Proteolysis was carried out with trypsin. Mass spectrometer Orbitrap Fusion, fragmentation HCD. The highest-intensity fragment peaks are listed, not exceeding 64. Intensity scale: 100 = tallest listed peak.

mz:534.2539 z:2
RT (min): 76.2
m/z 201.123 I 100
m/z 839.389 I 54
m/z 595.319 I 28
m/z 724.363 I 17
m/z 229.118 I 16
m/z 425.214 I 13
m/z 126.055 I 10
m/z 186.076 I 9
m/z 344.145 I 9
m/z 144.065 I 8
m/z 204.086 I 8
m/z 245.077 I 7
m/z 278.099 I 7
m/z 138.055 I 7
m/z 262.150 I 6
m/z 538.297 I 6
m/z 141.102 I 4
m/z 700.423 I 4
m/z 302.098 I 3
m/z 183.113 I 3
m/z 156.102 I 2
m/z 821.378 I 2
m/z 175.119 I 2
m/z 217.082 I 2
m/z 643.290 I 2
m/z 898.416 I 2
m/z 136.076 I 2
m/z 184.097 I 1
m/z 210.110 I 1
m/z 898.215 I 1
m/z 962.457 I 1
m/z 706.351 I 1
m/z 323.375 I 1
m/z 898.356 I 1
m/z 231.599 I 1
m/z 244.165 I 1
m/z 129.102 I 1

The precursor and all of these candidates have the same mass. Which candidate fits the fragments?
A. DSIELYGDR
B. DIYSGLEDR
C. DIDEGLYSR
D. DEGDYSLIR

C fits best.

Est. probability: 99%
Marked peaks: imm. Y = 136.076 | y(1) = 175.119 | a(2) = 201.123 | int. DE-CO = 217.082 | b(2) = 229.118 | int. DE = 245.077 | y(2) = 262.150 | int. DEG = 302.098 | b(3) = 344.145 | y(3) = 425.214 | y(4) = 538.297 | y(5) = 595.319 | b(6) = 643.290 | y(6)-H2O = 706.351 | y(6) = 724.363 | y(7)-H2O = 821.378 | y(7) = 839.389